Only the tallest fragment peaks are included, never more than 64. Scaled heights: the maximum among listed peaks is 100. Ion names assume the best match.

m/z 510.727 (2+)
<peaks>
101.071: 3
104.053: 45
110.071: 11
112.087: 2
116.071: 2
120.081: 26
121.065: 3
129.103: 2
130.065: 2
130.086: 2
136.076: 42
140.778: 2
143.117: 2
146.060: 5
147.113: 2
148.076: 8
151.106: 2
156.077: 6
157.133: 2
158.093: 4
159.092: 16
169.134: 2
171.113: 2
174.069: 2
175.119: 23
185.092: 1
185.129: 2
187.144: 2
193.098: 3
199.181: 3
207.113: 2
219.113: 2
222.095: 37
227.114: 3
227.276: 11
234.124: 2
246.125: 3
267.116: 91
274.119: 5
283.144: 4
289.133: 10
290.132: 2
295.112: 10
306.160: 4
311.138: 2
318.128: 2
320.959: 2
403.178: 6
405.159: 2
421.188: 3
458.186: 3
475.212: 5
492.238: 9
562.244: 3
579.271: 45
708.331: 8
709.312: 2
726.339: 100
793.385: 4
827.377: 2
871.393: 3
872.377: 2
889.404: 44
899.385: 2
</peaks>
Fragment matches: 175.119 y(1), 306.160 y(2), 492.238 y(3), 579.271 y(4), 726.339 y(5), 889.404 y(6), 295.112 b(2), 158.093 y(1)-NH3, 289.133 y(2)-NH3, 475.212 y(3)-NH3, 562.244 y(4)-NH3, 708.331 y(5)-H2O, 709.312 y(5)-NH3, 871.393 y(6)-H2O, 872.377 y(6)-NH3, 267.116 a(2), 246.125 internal SW-CO, 274.119 internal SW, 283.144 internal YF-CO, 290.132 internal WM-CO, 311.138 internal YF, 318.128 internal WM, 403.178 internal FSW-H2O, 405.159 internal SWM, 421.188 internal FSW, 104.053 imm. M, 112.087 imm. R-NH3, 120.081 imm. F, 136.076 imm. Y, 159.092 imm. W
Leading candidate: MYFSWMR (confidence 0.99)
Formula: C48H65N11O10S2
Intensity explained: 79%
Bonds covered: 6 of 6

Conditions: Cleaved with trypsin. These are HCD spectra.